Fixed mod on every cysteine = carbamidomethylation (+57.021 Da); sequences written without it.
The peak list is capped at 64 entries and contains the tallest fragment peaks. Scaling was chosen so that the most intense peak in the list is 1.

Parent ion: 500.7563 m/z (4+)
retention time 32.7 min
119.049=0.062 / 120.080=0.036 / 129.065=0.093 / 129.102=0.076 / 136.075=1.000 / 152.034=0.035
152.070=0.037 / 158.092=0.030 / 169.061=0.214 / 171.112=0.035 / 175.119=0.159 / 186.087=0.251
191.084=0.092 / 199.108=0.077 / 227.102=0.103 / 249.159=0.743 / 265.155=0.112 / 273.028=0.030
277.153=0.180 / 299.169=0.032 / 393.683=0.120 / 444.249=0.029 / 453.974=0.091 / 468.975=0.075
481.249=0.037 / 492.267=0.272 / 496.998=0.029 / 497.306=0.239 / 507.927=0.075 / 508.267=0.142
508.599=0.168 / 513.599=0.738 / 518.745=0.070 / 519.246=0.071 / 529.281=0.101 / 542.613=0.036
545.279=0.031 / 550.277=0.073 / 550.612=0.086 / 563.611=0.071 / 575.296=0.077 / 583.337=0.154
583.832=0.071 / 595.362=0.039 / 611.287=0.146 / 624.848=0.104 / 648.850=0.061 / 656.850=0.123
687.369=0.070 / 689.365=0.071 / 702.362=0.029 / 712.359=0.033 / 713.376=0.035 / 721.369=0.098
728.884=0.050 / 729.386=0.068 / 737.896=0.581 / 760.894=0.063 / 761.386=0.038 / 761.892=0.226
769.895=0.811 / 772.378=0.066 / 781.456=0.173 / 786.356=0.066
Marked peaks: y1+ (175.12); y5+ (595.36); y8++ (497.31); y10++ (583.34); y11++ (656.85); y12++ (721.37); y12+++ (481.25); y13++ (769.90); y13+++ (513.60); y15+++ (575.30); b2+ (277.15); y1-NH3+ (158.09); y11-CH4SO++ (624.85); y12-CH4SO++ (689.37); y12-H2O++ (712.36); y13-CH4SO++ (737.90); y13-H2O++ (760.89); y13-NH3++ (761.39); a2+ (249.16); internal LG (171.11); internal GQ (186.09); internal PE-CO (199.11); internal PE (227.10); internal LGQ (299.17); immonium Y (136.08)
Call: YLGQPEM(+15.99)GDKNRHALVR
Conf.: 0.99
PTMs: oxidation on M7
Molecular formula: C85H138N28O26S
Calculated mass: 1999.0058 Da
Matched intensity: 63%
Neutral mass: 1998.996 Da
Residues the ladder does not order: Y1-L2, G3-Q4, G8-D9, K10-R12, H13-V16

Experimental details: The origin of the sample is Homo sapiens. Protein digestion was performed with trypsin. Frag. method: HCD.